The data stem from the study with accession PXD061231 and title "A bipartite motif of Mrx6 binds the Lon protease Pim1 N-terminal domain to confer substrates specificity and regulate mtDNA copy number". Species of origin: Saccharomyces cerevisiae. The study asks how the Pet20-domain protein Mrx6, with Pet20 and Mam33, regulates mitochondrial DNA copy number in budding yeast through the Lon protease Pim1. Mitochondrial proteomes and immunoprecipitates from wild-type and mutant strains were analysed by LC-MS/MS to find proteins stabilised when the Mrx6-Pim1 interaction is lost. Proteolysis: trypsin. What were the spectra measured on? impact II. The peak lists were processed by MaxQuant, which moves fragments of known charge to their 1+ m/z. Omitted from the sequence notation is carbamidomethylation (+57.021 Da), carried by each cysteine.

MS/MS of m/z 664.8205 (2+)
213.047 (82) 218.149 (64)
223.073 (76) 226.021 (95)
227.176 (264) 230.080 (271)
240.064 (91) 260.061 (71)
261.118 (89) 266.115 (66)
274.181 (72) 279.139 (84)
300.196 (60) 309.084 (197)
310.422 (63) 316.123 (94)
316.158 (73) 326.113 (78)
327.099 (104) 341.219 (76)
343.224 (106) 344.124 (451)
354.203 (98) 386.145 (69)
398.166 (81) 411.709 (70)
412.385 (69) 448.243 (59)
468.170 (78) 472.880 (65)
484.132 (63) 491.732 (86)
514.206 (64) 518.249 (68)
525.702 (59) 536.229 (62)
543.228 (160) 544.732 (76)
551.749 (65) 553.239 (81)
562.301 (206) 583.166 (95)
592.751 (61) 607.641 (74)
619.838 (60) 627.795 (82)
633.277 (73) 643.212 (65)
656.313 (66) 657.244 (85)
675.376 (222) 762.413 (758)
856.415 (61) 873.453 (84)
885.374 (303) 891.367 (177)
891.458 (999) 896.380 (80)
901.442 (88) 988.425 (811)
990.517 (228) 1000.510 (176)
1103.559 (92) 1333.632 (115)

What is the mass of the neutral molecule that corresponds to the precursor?
1327.626 Da, i.e. (m/z − 1.00728) × 2.

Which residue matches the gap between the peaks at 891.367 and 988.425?
The residue mass of proline (P) is 97.053, which matches the gap of 97.058.

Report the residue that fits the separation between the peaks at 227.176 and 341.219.
The spacing comes out at 114.043. That corresponds to asparagine (N), residue mass 114.043.

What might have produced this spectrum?
LLNPEEDDANAK
Estimated confidence: very high

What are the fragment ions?
y2 +AK = 218.149, y5 +DAN = 518.249, y6 +D = 633.277, y8 +EE = 891.367, y9 +P = 988.425, b2 +LL = 227.176, b3 +N = 341.219, y10-NH3++ = 543.228, precursor-NH3++ = 656.313